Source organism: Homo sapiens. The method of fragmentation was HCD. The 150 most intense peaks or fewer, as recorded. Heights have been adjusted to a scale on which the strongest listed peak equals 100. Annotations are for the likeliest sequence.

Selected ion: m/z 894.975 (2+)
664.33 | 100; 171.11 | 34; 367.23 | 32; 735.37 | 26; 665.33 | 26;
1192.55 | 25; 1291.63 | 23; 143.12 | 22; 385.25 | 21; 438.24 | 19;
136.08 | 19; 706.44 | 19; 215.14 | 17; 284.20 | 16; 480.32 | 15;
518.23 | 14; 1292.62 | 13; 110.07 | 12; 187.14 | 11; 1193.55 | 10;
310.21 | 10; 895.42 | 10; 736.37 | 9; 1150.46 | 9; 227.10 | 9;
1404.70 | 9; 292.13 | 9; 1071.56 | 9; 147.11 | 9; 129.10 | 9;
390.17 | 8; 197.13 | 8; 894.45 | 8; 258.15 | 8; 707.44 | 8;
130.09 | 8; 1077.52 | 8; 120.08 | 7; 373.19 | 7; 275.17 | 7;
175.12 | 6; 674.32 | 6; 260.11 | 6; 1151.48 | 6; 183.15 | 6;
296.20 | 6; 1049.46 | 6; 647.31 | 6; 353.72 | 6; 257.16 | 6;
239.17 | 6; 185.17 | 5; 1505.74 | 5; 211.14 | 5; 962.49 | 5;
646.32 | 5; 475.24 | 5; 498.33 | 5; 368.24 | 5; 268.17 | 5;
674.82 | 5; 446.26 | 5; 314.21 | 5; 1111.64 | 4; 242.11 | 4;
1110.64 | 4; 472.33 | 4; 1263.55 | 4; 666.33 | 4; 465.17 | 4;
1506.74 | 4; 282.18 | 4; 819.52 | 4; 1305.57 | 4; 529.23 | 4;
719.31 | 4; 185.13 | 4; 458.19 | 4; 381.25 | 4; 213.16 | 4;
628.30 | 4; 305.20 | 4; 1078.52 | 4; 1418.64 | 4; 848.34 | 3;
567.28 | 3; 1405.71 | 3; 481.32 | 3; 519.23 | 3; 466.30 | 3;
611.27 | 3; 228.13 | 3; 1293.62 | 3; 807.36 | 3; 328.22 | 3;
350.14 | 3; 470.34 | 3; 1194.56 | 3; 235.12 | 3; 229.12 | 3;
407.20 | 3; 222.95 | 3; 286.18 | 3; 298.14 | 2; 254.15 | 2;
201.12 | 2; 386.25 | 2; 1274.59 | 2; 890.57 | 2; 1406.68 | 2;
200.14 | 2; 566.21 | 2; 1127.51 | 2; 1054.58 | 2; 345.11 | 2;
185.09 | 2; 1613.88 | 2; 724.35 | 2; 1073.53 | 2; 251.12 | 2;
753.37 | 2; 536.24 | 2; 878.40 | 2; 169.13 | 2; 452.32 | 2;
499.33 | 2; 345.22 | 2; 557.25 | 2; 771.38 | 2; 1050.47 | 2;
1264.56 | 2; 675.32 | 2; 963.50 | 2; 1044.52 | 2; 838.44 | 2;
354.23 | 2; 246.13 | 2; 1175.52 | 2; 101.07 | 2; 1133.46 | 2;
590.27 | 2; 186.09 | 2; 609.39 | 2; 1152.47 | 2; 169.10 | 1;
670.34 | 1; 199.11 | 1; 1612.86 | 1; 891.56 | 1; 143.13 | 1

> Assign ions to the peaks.
147.11	y1
275.17	y2
438.24	y3
567.28	y4
664.33	y5
735.37	y6
962.49	y8
1077.52	y9
1192.55	y10
1291.63	y11
1404.70	y12
1505.74	y13
171.11	b2
284.20	b3
385.25	b4
498.33	b5
1054.58	b10
129.10	y1-H2O
130.09	y1-NH3
257.16	y2-H2O
258.15	y2-NH3
647.31	y5-NH3
1175.52	y10-NH3
1274.59	y11-NH3
367.23	b4-H2O
480.32	b5-H2O
143.12	a2
470.34	a5
169.10	int(AP)
185.13	int(LA)
185.17	int(VL-CO)
187.14	int(LT-CO)
197.13	int(LT-H2O)
199.11	int(PE-CO)
200.14	int(NL-CO)
213.16	int(VL)
215.14	int(LT)
227.10	int(PE)
228.13	int(NL)
282.18	int(LAP)
292.13	int(YQ)
296.20	int(VLT-H2O)
310.21	int(LTL-H2O)
314.21	int(VLT)
328.22	int(LTL)
345.11	int(DDN)
390.17	int(PEY)
458.19	int(DDNL)
518.23	int(PEYQ)
101.07	immonium Q
136.08	immonium Y
368.24	b4-H2O isotope
386.25	b4 isotope
481.32	b5-H2O isotope
499.33	b5 isotope
519.23	int(PEYQ) isotope
665.33	y5 isotope
736.37	y6 isotope
963.50	y8 isotope
1078.52	y9 isotope
1193.55	y10 isotope
1194.56	y10 2nd isotope
1292.62	y11 isotope
1293.62	y11 2nd isotope
1405.71	y12 isotope
1506.74	y13 isotope

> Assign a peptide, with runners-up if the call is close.
AVLTLVDDNLAPEYQK (confidence 0.99)

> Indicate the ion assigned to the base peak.
m/z 664.33 represents y5, namely the last 5 residues (PEYQK), charge 1+.